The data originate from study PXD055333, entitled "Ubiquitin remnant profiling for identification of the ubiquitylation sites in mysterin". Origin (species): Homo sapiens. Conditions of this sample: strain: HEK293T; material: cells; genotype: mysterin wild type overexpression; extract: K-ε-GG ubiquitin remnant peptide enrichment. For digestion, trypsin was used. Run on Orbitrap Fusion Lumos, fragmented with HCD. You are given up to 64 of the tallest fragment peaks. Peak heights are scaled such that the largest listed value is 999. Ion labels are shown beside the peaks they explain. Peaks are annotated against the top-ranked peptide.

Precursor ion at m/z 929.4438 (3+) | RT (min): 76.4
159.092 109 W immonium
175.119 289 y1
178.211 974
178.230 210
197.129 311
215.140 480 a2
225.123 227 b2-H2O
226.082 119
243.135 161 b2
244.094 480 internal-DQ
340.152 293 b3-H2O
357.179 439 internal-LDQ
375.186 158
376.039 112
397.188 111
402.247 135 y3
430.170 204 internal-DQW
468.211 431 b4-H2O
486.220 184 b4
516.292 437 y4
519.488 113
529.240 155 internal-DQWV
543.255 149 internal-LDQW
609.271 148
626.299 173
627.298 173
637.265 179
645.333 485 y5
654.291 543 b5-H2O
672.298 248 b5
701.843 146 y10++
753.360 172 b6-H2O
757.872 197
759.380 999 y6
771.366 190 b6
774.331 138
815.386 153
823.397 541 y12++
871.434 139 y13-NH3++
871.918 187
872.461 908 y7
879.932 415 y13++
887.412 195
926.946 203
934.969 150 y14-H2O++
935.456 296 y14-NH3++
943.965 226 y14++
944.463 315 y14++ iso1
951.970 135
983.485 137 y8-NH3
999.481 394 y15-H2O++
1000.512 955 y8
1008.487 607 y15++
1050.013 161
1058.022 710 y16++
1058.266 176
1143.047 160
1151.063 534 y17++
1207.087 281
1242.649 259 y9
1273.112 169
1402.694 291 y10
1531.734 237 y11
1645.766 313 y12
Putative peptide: ELDQWVEQLNEC(cam)K(gg)QLNENQVR - confident, 99%
Mods: carbamidomethylation on C12 and a diglycine remnant of ubiquitin on K13 | Theoretical neutral mass: 2785.3090 Da | Source protein: Serine/threonine-protein phosphatase 2A catalytic subunit beta isoform (PPP2CB, P62714) | Protein's organism: Homo sapiens | Observed mass: 2785.310 Da | Residues whose order the peaks leave open: E1-L2, D3-Q4, Q19-V20